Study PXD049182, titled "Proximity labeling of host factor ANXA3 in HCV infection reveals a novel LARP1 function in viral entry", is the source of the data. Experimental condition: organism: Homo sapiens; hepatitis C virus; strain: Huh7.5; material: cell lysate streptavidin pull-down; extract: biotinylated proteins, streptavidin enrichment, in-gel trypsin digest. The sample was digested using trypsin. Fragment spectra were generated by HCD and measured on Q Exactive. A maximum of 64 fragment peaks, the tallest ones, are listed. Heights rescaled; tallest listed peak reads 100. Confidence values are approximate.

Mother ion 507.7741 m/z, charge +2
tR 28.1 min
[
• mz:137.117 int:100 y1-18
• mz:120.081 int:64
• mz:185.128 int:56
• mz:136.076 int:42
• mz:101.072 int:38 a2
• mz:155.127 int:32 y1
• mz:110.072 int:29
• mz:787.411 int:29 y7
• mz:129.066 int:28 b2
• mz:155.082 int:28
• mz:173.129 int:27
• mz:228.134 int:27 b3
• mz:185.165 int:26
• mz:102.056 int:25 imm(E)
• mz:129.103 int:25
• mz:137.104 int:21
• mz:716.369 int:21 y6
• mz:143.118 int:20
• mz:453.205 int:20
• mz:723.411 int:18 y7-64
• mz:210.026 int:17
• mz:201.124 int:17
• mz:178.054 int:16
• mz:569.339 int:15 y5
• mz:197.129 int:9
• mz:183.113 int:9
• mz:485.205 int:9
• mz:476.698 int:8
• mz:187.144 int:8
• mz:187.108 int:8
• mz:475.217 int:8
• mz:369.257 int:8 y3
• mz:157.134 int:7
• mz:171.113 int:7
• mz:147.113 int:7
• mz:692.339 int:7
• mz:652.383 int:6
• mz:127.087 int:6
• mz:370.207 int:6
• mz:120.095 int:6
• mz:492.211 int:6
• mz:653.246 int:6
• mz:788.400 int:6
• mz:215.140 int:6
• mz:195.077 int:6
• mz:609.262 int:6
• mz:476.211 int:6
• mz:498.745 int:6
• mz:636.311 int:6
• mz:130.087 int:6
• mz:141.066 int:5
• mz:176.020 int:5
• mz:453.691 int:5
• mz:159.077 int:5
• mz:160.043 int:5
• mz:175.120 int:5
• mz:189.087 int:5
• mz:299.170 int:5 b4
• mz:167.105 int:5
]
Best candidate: GAVAM(ox)AETLK(+8) (confidence 99%)
Modified residues: oxidation on M5 and a heavy SILAC label on K10 | Molecular formula: C36[13C]6H75N9[15N]2O15S | Calculated mass: 1013.5307 Da | Explained intensity: 36% | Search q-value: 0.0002 | Protein: Ran GTPase-activating protein 1 (RANGAP1, P46060) | Neutral mass: 1013.534 Da